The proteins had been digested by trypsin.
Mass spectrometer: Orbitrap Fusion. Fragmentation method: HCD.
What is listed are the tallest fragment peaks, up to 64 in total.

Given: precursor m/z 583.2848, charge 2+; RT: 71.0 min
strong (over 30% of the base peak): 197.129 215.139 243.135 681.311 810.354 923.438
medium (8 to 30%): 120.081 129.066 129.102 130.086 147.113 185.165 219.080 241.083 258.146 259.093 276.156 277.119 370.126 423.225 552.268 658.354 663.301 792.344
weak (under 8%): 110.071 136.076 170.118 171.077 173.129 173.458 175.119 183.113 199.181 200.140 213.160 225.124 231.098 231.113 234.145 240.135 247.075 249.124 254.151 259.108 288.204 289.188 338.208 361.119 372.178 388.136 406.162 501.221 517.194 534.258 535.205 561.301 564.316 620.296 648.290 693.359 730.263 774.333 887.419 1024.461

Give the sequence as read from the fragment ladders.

Neutral mass 1164.555 Da (precursor m/z 583.2848, 2+).

Here is the y series, read from the C-terminus and starting from water plus a proton (19.018):
y1 147.113: +128.095 = K
y2 276.156: +129.043 = E
y3 423.225: +147.069 = F
y4 552.268: +129.043 = E
y5 681.311: +129.043 = E
y6 810.354: +129.043 = E
y7 923.438: +113.084 = L/I
Subtract the last y ion from the whole peptide (MH+): 242.12 = tentatively E + L/I, or K + N, order unknown

That gives (242.12 Da)LEEEFEK; these steps do not settle the rest. L = Leu or Ile.

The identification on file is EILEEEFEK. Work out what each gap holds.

- EI: calculated 242.127, observed 242.12
Its calculated mass is 1164.555 Da, and the precursor gives 1164.555.

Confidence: 99%
Interpreted peaks: immonium F 120.08, y1-H2O 129.10, y1-NH3 130.09, y1 147.11, a2 215.14, b2-H2O 225.12, int. EE-CO 231.10, int. EE-H2O 241.08, b2 243.14, int. EF-CO 249.12, y2-H2O 258.15, int. EE 259.09, int. EF-H2O 259.11, y2 276.16, int. EF 277.12, b3-H2O 338.21, int. EEE-H2O 370.13, int. LEE 372.18, int. EEE 388.14, int. EEF 406.16, y3 423.23, int. LEEE 501.22, y4-H2O 534.26, int. EEEF 535.21, y4 552.27, y5-H2O 663.30, y5 681.31, y6-H2O 792.34, y6 810.35, y7 923.44